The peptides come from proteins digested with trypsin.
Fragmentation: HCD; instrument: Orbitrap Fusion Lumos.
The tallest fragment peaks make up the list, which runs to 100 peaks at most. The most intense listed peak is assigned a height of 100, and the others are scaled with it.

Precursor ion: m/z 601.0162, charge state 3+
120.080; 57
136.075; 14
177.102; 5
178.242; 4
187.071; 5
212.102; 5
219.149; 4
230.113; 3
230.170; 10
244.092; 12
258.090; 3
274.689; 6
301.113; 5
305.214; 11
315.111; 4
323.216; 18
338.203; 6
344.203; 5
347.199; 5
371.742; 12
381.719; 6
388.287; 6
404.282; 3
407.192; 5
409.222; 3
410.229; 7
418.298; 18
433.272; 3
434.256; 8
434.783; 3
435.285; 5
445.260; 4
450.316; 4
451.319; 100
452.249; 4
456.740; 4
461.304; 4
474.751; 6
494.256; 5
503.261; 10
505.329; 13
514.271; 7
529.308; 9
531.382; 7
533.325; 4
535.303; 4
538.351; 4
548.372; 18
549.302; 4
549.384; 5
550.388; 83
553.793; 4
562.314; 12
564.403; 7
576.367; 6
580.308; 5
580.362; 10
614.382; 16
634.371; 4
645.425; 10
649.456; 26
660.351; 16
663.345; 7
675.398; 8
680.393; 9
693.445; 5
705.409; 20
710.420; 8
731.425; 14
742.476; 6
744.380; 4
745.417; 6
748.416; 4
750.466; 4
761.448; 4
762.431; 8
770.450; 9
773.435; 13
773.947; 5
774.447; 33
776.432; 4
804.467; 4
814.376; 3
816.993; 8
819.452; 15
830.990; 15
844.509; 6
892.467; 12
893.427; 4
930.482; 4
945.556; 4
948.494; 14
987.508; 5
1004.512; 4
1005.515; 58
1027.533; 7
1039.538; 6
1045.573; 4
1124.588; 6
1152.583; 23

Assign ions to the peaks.
451.32 y1+
550.39 y2+
649.46 y3+
418.30 b1+
576.37 b3+
705.41 b4+
762.43 b5+
819.45 b6+
948.49 b7+
1005.52 b8+
1152.58 b9+
930.48 b7-H2O+
987.51 b8-H2O+
548.37 a3+
1124.59 a9+
187.07 internal EG
244.09 internal EGG
301.11 internal GGEG
120.08 imm(F)
305.21 whole tag

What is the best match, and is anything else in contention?
(+304.21)-LGTEGGEGFVVK(+304.21) - high, 99%

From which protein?
Heterogeneous nuclear ribonucleoprotein H (HNRNPH1, P31943), residues 3 to 14.

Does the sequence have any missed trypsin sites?
It has none.